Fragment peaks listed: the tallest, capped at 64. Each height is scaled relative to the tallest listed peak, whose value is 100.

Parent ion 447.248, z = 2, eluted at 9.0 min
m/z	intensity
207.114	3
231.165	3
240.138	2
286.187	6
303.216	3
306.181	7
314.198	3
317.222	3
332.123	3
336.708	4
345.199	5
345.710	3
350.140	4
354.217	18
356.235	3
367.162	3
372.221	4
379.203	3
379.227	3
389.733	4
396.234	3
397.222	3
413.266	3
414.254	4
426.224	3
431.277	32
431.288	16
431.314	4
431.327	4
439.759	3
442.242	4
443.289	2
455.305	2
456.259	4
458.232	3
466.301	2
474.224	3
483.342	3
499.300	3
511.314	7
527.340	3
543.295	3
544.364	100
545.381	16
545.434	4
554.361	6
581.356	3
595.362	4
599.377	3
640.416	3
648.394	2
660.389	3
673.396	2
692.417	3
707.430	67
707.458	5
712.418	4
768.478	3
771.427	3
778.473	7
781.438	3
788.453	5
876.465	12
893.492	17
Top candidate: DAYLQKR (confidence 99%)
Molecular formula: C39H64N12O12 | Calculated monoisotopic mass: 892.4767 Da | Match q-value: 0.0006 | Order taken from the database: K6-R7
Identified fragments: y2-NH3+ 286.187 | y2+ 303.216 | b3-H2O+ 332.123 | y5-NH3++ 345.710 | b3+ 350.140 | y5++ 354.217 | y6++ 389.733 | y3-H2O+ 413.266 | y3-NH3+ 414.254 | y3+ 431.277 | y4-NH3+ 527.340 | y4+ 544.364 | y5+ 707.430 | y6+ 778.473 | p+ 893.492

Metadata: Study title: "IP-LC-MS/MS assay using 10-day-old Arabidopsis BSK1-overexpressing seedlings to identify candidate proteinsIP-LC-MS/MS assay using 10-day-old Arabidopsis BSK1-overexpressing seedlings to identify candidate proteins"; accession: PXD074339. The sample was prepared from Arabidopsis thaliana. The sample: material: seedlings; time: 10 days; extract: anti-GFP immunoprecipitation. Protein cleavage by trypsin. The instrument was timsTOF Pro, and the fragmentation method was CID.